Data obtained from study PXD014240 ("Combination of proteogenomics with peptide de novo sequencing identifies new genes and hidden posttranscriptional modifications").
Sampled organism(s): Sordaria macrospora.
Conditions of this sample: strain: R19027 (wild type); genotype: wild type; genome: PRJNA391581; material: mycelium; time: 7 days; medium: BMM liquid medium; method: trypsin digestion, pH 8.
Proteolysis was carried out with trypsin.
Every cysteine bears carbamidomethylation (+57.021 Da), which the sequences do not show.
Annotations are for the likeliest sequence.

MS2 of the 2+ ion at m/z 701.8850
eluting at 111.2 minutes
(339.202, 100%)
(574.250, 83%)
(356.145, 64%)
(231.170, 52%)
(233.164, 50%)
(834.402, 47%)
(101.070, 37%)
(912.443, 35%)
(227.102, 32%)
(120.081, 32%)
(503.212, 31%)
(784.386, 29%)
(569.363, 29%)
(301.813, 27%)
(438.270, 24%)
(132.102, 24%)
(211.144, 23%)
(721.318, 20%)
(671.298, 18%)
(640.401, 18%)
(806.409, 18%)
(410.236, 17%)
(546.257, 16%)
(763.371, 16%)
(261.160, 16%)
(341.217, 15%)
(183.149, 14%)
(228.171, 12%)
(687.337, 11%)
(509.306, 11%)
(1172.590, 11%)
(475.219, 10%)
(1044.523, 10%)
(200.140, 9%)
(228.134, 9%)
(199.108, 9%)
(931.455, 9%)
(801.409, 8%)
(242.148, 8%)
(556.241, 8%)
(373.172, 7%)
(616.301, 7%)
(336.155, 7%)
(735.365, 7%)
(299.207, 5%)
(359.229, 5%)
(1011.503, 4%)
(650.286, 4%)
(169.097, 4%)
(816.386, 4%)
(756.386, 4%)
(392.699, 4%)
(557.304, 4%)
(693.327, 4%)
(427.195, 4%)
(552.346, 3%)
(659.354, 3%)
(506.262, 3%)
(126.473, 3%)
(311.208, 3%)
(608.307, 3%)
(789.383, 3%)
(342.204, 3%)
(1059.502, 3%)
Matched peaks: 132.102 = y1 +L | 231.170 = y2 +V | 359.229 = y3 +Q | 569.363 = y5 +PL | 640.401 = y6 +A | 261.160 = b2 +FL | 616.301 = b5 +PEE | 763.371 = b6 +F | 834.402 = b7 +A | 931.455 = b8 +P | 1172.590 = b10 +LQ | 341.217 = y3-H2O | 342.204 = y3-NH3 | 552.346 = y5-NH3 | 816.386 = b7-H2O | 233.164 = a2 | 735.365 = a6 | 806.409 = a7 | 339.202 = internal PLQ | 356.145 = internal PEE | 410.236 = internal APLQ | 438.270 = internal PLQV | 503.212 = internal PEEF | 574.250 = internal PEEFA | 671.298 = internal PEEFAP | 101.070 = immonium Q | 120.081 = immonium F
Top candidate: FLPEEFAPLQVL
Confidence: 0.99
Elemental formula: C69H103N13O18 | Theoretical neutral mass: 1401.7544 Da | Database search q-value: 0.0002 | Source protein: Catalase (SMACR_06468, A0A8S8ZN54) | Position in protein: 333-344 | Precursor neutral mass: 1401.755 Da | Cleavage: one end was not made by the enzyme | Order taken from the database: F1-L2, P3-E5